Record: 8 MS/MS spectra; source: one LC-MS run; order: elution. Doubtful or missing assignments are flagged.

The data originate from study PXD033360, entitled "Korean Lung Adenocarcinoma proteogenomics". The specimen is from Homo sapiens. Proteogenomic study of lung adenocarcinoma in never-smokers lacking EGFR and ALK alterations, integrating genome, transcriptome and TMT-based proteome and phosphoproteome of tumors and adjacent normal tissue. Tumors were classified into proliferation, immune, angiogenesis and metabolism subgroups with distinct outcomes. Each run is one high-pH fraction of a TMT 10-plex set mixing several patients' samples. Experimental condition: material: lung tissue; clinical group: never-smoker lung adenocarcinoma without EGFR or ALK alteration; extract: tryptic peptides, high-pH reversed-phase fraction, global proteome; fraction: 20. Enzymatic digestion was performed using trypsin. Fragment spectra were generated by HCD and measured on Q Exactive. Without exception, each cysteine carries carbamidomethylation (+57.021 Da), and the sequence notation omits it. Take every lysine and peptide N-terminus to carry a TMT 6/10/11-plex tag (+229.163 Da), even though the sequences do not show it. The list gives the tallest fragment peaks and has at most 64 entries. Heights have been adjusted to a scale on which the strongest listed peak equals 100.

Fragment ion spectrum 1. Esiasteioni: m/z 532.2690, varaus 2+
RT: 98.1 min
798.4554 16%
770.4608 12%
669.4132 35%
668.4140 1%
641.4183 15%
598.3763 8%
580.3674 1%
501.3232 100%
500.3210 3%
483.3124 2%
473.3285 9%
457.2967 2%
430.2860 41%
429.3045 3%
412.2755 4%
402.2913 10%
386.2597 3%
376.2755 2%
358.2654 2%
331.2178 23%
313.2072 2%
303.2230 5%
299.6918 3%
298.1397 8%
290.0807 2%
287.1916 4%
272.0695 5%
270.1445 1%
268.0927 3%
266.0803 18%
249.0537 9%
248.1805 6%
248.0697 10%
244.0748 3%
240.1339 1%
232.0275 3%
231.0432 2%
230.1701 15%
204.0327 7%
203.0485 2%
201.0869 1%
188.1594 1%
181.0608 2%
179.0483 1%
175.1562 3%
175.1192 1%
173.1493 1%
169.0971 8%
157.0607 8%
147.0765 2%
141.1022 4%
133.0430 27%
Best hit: TVAPAECS - confident, 99%
PTMs: only the fixed ones; Chemical formula: C41[13C]4H75N10[15N]O16S; Mass error: +1.5 ppm; Order not fixed by the main ion series: C7-S8
Ion assignments: 133.0430 is imm C(cam), 141.1022 is AP-CO internal, 169.0971 is AP internal, 201.0869 is AE internal, 230.1701 is intact tag, 240.1339 is APA internal, 248.0697 is y2-H2O+, 266.0803 is y2+, 272.0695 is EC-H2O internal, 290.0807 is EC internal, 298.1397 is PAE internal, 303.2230 is a1+, 331.2178 is b1+, 402.2913 is a2+, 412.2755 is b2-H2O+, 430.2860 is b2+, 473.3285 is a3+, 483.3124 is b3-H2O+, 501.3232 is b3+, 580.3674 is b4-H2O+, 598.3763 is b4+, 641.4183 is a5+, 669.4132 is b5+, 770.4608 is a6+, 798.4554 is b6+

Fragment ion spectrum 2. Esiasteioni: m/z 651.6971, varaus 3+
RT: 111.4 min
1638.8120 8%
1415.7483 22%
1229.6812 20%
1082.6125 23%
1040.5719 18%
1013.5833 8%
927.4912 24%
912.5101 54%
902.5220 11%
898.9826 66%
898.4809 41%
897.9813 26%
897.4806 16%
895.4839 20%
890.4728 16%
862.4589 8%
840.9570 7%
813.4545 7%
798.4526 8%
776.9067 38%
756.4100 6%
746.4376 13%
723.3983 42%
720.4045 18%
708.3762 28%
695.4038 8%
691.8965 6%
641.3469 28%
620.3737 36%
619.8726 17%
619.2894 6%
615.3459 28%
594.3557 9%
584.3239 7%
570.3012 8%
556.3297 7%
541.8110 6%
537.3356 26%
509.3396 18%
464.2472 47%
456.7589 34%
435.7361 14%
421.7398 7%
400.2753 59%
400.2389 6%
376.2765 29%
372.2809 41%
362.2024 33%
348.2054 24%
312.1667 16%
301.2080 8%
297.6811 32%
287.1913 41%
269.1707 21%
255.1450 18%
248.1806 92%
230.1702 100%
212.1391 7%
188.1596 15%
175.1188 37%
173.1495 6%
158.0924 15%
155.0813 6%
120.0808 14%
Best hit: no confident match

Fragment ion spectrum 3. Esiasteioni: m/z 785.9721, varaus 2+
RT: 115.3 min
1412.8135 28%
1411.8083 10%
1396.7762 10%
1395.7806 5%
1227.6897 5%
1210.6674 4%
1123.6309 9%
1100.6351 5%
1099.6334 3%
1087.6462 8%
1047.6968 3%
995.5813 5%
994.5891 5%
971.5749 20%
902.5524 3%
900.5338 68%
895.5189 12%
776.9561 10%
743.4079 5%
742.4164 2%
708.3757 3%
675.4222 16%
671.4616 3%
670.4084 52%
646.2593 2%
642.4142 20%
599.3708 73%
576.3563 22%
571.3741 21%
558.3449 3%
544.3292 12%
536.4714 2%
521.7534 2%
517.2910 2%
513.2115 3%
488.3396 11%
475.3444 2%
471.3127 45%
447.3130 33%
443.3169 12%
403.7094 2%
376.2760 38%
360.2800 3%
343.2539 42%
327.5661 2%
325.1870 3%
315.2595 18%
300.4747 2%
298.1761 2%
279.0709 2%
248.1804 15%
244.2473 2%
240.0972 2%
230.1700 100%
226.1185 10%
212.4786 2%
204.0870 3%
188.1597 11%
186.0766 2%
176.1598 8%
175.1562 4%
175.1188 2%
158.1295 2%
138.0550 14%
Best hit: LQQAPQVEAK as its M+1 isotope - confident, 99%
PTMs: only the fixed ones; Chemical formula: C64[13C]8H122N16[15N]2O20; Organism: Homo sapiens; Order not fixed by the main ion series: P5-Q6
Ion assignments: 226.1185 is PQ internal, 230.1700 is intact tag, 315.2595 is a1+, 325.1870 is PQV internal, 343.2539 is b1+, 376.2760 is y1+, 443.3169 is a2+, 447.3130 is y2+, 471.3127 is b2+, 558.3449 is y3-H2O+, 571.3741 is a3+, 576.3563 is y3+, 599.3708 is b3+, 642.4142 is a4+, 670.4084 is b4+, 675.4222 is y4+, 776.9561 is parent-NH3++, 895.5189 is b6+, 900.5338 is y6+, 971.5749 is y7+, 994.5891 is b7+, 1099.6334 is y8+, 1100.6351 is y8+ iso1, 1123.6309 is b8+, 1210.6674 is y9-NH3+, 1227.6897 is y9+

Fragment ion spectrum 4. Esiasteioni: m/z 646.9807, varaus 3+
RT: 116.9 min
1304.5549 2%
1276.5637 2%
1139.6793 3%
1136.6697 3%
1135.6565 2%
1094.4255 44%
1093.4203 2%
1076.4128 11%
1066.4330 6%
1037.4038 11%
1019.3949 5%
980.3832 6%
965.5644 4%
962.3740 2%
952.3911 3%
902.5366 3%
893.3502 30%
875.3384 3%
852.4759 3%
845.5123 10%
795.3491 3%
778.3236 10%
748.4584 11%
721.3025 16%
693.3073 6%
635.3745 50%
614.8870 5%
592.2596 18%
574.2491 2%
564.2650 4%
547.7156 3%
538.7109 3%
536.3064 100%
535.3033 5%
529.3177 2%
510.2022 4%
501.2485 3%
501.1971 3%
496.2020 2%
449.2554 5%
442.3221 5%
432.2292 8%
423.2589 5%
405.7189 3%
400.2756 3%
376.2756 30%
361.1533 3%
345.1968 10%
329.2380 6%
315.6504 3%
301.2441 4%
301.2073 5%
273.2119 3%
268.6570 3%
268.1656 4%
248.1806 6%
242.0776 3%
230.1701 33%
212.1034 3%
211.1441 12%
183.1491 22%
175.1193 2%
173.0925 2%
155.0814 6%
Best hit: DSCQ(deam)GDSGGPLVCK - confident, 99%
PTMs: deamidation on Q4; Chemical formula: C73[13C]8H133N19[15N]2O29S2; Mass error: -1.3 ppm; Order not fixed by the main ion series: none
Ion assignments: 155.0814 is GP internal, 183.1491 is PL-CO internal, 211.1441 is PL internal, 212.1034 is GGP internal, 230.1701 is intact tag, 268.1656 is GPL internal, 268.6570 is y2++, 345.1968 is b1+, 376.2756 is y1+, 423.2589 is y5++, 432.2292 is b2+, 536.3064 is y2+, 564.2650 is a3+, 574.2491 is b3-H2O+, 592.2596 is b3+, 635.3745 is y3+, 693.3073 is a4+, 721.3025 is b4+, 748.4584 is y4+, 778.3236 is b5+, 845.5123 is y5+, 875.3384 is b6-H2O+, 893.3502 is b6+, 902.5366 is y6+, 952.3911 is a7+, 962.3740 is b7-H2O+, 980.3832 is b7+, 1019.3949 is b8-H2O+, 1037.4038 is b8+, 1066.4330 is a9+, 1076.4128 is b9-H2O+, 1094.4255 is b9+, 1276.5637 is a11+, 1304.5549 is b11+

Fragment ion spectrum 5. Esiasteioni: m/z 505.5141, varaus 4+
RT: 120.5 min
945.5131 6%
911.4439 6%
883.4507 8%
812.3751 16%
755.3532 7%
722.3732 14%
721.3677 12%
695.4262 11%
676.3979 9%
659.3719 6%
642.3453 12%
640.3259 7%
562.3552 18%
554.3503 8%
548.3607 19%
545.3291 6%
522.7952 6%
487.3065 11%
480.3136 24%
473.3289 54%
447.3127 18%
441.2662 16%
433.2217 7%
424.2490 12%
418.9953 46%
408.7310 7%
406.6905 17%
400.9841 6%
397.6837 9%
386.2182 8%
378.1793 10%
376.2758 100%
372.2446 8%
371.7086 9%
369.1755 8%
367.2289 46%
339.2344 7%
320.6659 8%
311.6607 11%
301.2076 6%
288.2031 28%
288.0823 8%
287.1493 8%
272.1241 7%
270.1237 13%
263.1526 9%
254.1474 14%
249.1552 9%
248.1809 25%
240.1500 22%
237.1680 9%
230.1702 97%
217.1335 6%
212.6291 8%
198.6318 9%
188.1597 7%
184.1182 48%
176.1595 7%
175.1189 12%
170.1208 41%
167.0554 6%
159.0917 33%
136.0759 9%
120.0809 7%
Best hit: HGTDDGVVWM(ox)NWK - fairly confident, 85%
PTMs: oxidation on M10; Chemical formula: C85[13C]8H137N21[15N]2O25S; Mass error: +9.3 ppm; Organism: Homo sapiens; Order not fixed by the main ion series: V8-M10
Ion assignments: 159.0917 is imm W, 184.1182 is b1++, 212.6291 is b2++, 230.1702 is intact tag, 254.1474 is b3-H2O++, 263.1526 is b3++, 272.1241 is DGV internal, 288.0823 is DDG internal, 311.6607 is b4-H2O++, 320.6659 is b4++, 339.2344 is a1+, 367.2289 is b1+, 369.1755 is b5-H2O++, 376.2758 is y1+, 378.1793 is b5++, 397.6837 is b6-H2O++, 406.6905 is b6++, 424.2490 is b2+, 545.3291 is y2-NH3+, 562.3552 is y2+, 640.3259 is b4+, 659.3719 is y3-NH3+, 676.3979 is y3+, 755.3532 is b5+, 812.3751 is b6+, 883.4507 is a7+, 911.4439 is b7+, 945.5131 is y5-CH4SO+

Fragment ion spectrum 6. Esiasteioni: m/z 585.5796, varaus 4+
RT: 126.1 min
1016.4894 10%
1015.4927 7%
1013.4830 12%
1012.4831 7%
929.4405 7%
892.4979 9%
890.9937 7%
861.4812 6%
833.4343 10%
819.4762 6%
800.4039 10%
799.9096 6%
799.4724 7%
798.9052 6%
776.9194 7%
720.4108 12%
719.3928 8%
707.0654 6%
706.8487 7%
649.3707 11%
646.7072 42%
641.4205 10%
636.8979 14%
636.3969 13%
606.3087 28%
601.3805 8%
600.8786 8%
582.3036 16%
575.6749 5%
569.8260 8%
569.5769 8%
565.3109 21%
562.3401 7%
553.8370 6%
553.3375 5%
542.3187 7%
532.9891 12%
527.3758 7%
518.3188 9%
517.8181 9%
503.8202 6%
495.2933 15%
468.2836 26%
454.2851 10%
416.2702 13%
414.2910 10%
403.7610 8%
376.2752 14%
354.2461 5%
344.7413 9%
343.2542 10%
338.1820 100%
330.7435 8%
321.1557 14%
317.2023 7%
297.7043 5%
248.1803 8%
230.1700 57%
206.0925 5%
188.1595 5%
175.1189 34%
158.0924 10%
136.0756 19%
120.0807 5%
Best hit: SVPEDDGHALLAERIEK as its M+2 isotope - leaning, 80%
Ion assignments: 230.1700 is intact tag, 317.2023 is b1+, 376.2752 is y1+, 416.2702 is b2+, 600.8786 is y8++, 601.3805 is y3-NH3+, 636.3969 is y9++, 636.8979 is y9++ iso1, 929.4405 is b7+

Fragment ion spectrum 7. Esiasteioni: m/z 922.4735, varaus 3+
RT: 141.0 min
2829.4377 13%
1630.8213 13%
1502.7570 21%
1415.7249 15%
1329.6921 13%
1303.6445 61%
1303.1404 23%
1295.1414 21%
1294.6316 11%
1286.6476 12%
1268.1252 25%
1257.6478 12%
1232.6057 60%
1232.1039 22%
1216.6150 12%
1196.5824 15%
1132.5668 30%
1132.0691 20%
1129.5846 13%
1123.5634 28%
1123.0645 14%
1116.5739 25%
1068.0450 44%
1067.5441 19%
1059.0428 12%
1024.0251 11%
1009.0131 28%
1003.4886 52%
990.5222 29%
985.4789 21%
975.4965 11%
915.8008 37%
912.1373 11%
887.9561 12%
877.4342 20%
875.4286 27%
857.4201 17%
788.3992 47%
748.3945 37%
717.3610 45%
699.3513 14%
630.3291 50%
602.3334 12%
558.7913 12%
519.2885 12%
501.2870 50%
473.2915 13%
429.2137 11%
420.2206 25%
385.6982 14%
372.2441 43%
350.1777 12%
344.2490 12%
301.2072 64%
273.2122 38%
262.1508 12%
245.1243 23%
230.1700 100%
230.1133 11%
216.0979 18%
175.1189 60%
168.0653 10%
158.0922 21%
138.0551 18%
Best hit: AAEESASQIQSSAQRLETQVSASR as its M+2 isotope - confident, 99%
PTMs: only the fixed ones; Chemical formula: C109[13C]4H192N35[15N]O44; Organism: Homo sapiens; Order not fixed by the main ion series: Q10-R15, S21-A22
Ion assignments: 158.0922 is y1-NH3+, 175.1189 is y1+, 216.0979 is SQ internal, 230.1133 is TQ internal, 230.1700 is intact tag, 245.1243 is y2-NH3+, 262.1508 is y2+, 273.2122 is a1+, 301.2072 is b1+, 344.2490 is a2+, 372.2441 is b2+, 420.2206 is y4+, 473.2915 is a3+, 501.2870 is b3+, 519.2885 is y5+, 602.3334 is a4+, 630.3291 is b4+, 699.3513 is b5-H2O+, 717.3610 is b5+, 748.3945 is y7+, 788.3992 is b6+, 857.4201 is b7-H2O+, 875.4286 is b7+, 877.4342 is y8+, 915.8008 is parent-H2O+++, 975.4965 is a8+, 985.4789 is b8-H2O+, 990.5222 is y9+, 1003.4886 is b8+, 1024.0251 is y19++, 1059.0428 is b18++, 1067.5441 is y20++, 1068.0450 is y20++ iso1, 1116.5739 is b9+, 1123.0645 is b19++, 1123.5634 is y21-NH3++, 1132.0691 is y21++, 1132.5668 is y21++ iso1, 1196.5824 is y22++, 1232.1039 is y23++, 1232.6057 is y23++ iso1, 1257.6478 is y11-NH3+, 1286.6476 is b23-NH3++, 1295.1414 is b23++, 1415.7249 is y13-NH3+, 1502.7570 is y14-NH3+, 1630.8213 is y15-NH3+

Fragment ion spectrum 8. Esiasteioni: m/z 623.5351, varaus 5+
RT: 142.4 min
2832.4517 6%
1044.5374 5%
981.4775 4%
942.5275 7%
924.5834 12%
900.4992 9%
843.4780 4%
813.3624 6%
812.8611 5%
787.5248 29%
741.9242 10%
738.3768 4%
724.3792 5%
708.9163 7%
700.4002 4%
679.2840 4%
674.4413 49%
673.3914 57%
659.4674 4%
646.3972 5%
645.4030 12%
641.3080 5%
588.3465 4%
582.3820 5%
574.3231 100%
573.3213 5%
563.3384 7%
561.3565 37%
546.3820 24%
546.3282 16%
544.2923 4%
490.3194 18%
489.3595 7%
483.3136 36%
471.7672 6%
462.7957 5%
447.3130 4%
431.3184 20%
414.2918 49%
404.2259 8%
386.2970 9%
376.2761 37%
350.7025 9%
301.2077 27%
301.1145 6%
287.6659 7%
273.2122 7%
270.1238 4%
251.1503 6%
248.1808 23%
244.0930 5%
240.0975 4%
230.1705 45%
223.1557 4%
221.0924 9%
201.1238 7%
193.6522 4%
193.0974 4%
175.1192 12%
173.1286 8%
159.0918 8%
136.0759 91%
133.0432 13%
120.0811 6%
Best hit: AICVYGAGDLNWM(ox)LQNHHLLANK as its M+1 isotope - leaning, 80%
Ion assignments: 133.0432 is imm C(cam), 136.0759 is imm Y, 159.0918 is imm W, 193.0974 is YG-CO internal, 221.0924 is YG internal, 223.1557 is HL-CO internal, 230.1705 is intact tag, 244.0930 is AGD internal, 251.1503 is HL internal, 273.2122 is a1+, 301.1145 is GAGD internal, 301.2077 is b1+, 376.2761 is y1+, 386.2970 is a2+, 414.2918 is b2+, 462.7957 is y6++, 490.3194 is y2+, 546.3282 is a3+, 561.3565 is y3+, 574.3231 is b3+, 588.3465 is y8++, 673.3914 is b4+, 674.4413 is y4+, 700.4002 is y10-NH3++, 708.9163 is y10++, 787.5248 is y5+, 924.5834 is y6+